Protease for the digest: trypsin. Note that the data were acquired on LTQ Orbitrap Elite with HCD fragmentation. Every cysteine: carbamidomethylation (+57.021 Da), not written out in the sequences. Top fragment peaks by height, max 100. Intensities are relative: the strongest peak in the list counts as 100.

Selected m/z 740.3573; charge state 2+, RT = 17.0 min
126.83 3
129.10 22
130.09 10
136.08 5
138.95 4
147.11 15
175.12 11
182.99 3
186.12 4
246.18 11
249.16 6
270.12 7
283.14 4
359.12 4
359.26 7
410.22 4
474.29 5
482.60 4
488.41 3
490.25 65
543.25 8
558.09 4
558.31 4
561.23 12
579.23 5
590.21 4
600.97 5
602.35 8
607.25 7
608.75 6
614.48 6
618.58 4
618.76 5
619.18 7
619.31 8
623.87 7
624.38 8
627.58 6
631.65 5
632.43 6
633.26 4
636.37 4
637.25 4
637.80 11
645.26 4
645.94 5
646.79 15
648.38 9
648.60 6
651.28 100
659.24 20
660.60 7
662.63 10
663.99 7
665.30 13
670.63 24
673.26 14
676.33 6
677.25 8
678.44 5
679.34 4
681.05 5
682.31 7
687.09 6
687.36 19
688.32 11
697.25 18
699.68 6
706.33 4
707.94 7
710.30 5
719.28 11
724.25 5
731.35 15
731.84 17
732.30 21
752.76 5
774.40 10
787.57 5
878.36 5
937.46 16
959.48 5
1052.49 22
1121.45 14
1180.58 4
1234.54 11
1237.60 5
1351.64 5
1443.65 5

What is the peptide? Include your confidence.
{"AGNGKDYGDQDLVK": 0.99}

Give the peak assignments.
147.11 -> y1 | 246.18 -> y2 | 359.26 -> y3 | 474.29 -> y4 | 602.35 -> y5 | 774.40 -> y7 | 937.46 -> y8 | 1052.49 -> y9 | 1180.58 -> y10 | 1237.60 -> y11 | 619.31 -> y11(2+) | 1351.64 -> y12 | 676.33 -> y12(2+) | 543.25 -> b6 | 878.36 -> b9 | 1121.45 -> b11 | 561.23 -> b11(2+) | 1234.54 -> b12 | 129.10 -> y1-H2O | 130.09 -> y1-NH3 | 410.22 -> b5-H2O | 731.35 -> precursor-H2O(2+) | 731.84 -> precursor-NH3(2+) | 359.12 -> DQD internal | 136.08 -> imm Y

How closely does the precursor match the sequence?
Theoretical m/z 740.3573; mass error -0.1 ppm.

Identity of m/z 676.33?
The peak at m/z 676.33 comes from y12(2+), that is, the last 12 residues (NGKDYGDQDLVK), charge 2+.

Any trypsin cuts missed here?
1 skipped, after K5.

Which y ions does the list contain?
y1, y2, y3, y4, y5, y7, y8, y9, y10, y11 and y12.